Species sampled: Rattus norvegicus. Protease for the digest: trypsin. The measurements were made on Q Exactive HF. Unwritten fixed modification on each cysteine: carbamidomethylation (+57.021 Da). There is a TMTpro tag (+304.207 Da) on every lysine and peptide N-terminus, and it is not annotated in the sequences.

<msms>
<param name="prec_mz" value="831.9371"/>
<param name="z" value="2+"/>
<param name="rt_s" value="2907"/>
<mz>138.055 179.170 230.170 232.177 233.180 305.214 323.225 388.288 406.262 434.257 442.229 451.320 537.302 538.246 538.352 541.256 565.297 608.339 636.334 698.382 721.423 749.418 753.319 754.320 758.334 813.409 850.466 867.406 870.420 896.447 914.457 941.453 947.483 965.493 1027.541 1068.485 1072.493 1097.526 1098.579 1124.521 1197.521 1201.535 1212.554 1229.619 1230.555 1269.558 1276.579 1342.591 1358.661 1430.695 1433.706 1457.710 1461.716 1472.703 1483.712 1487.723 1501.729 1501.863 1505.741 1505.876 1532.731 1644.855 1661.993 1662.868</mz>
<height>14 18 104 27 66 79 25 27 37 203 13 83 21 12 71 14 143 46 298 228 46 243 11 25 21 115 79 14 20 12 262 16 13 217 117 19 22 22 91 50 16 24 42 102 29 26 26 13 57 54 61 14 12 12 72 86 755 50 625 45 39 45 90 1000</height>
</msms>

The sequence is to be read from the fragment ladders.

Converting the precursor at m/z 831.9371 (2+) to neutral mass gives 1661.860 Da.

We read the y series from the C-terminus, starting from water plus a proton (19.018):
y1 451.320: +432.302 = K(+304.21)
y2 538.352: +87.032 = S
y3 698.382: +160.030 = C(+57.02)
y4 813.409: +115.027 = D
y5 914.457: +101.048 = T
y6 1027.541: +113.084 = L/I
y7 1098.579: +71.038 = A
y8 1229.619: +131.040 = M
Subtracting the last y ion from MH+: 433.25 = E with the terminal +304.21

b series, N-terminal residue first, counted from a proton (1.007):
b1 434.257: +433.250 = E with the terminal +304.21
b2 565.297: +131.040 = M
b3 636.334: +71.037 = A
b4 749.418: +113.084 = L/I
b5 850.466: +101.048 = T
b6 965.493: +115.027 = D
b8 1212.554: +247.061 = maybe C(+57.02) + S; order not shown
MH+ minus water minus the last b ion: 432.30 = K(+304.21)

Assigned peptide EMAITDCSK, theoretical mass 1661.861 Da. These steps cannot tell L from I.

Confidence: 0.99
Explained peaks: y1 = 451.320, y2 = 538.352, y3 = 698.382, y4 = 813.409, y5 = 914.457, y6 = 1027.541, y7 = 1098.579, y8 = 1229.619, b1 = 434.257, b2 = 565.297, b3 = 636.334, b4 = 749.418, b5 = 850.466, b6 = 965.493, b8 = 1212.554, y5-H2O = 896.447, b6-H2O = 947.483, a1 = 406.262, a2 = 537.302, a3 = 608.339, a4 = 721.423, prec = 1662.868, cleaved tag = 305.214